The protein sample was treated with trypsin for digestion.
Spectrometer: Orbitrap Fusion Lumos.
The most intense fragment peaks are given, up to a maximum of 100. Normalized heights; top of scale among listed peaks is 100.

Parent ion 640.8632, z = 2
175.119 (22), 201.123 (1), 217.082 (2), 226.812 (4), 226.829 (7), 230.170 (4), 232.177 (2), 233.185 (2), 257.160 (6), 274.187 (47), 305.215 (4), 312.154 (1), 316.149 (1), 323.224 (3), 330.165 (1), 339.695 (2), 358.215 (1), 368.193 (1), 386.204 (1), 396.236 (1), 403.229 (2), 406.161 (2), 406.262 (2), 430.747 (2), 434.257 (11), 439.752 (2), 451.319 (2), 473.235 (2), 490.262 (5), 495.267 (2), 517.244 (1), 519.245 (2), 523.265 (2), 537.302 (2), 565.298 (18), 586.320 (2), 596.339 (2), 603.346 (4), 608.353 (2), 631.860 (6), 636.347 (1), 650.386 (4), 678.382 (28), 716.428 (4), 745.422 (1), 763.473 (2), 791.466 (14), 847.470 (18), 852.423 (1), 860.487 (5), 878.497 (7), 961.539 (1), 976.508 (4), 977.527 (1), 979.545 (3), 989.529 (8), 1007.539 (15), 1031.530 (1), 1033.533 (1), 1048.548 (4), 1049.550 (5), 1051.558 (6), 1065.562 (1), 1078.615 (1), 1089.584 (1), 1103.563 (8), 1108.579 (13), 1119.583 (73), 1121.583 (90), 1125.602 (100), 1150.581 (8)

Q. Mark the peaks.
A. 175.119 y1 +R, 274.187 y2 +V, 403.229 y3 +E, 490.262 y4 +S, 603.346 y5 +I, 716.428 y6 +I, 847.470 y7 +M, 434.257 b1 +[TMTpro]-E, 565.298 b2 +M, 678.382 b3 +I, 791.466 b4 +I, 878.497 b5 +S, 1007.539 b6 +E, 257.160 y2-NH3, 386.204 y3-NH3, 473.235 y4-NH3, 586.320 y5-NH3, 860.487 b5-H2O, 989.529 b6-H2O, 406.262 a1, 537.302 a2, 650.386 a3, 763.473 a4, 979.545 a6, 631.860 prec-H2O(2+), 312.154 internal-ISE-H2O, 316.149 internal-SEV, 330.165 internal-ISE, 358.215 internal-MII, 305.215 whole tag

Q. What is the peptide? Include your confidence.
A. [TMTpro]-EMIISEVR (high, 99%)

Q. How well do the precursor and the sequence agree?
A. Computed m/z 640.8638, giving -0.9 ppm error.

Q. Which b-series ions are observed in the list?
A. b1, b2, b3, b4, b5 and b6.

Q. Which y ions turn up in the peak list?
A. y1, y2, y3, y4, y5, y6 and y7.

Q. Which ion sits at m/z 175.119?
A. m/z 175.119 is y1: the last residue (R), charge 1+.